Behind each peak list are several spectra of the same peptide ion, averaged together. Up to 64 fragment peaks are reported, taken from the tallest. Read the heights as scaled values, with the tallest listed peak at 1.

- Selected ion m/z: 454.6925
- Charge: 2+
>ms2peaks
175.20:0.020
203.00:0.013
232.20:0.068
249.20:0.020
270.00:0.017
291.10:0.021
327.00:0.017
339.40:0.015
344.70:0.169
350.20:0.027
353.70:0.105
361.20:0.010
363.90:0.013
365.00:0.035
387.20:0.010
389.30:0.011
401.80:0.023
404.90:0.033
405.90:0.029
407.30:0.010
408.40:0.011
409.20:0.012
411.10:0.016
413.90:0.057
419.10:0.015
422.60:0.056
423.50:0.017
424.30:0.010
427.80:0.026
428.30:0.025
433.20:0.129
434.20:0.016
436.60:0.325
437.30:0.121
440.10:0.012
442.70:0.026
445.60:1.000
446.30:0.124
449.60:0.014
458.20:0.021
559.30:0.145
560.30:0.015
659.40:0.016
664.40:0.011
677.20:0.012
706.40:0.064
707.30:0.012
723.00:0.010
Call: SDM(ox)TPEGR
Probability correct: 0.99
Alternative assignments: n/a
Modifications: oxidation on M3
Calculated mass: 907.3705 Da
Intensity explained: 59%
Bond coverage: 4 of 7
Protein match: Uncharacterized protein C19F5.03 (SPBC19F5.03, O60162)
Protein's organism: Schizosaccharomyces pombe
Residues whose order the peaks leave open: S1-D2, P5-E6, G7-R8
Assignments: 232.20: y2; 458.20: y4; 559.30: y5; 706.40: y6; 353.70: y6^2; 350.20: b3; 344.70: y6-18^2; 433.20: b4-18; 445.60: prec-18^2; 434.20: b4-18 iso1; 560.30: y5 iso1; 707.30: y6 iso1

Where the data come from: The biological source of the sample is Schizosaccharomyces pombe. The spectra were recorded with CID fragmentation. Fragment masses are of low resolution, good to about 0.5 m/z.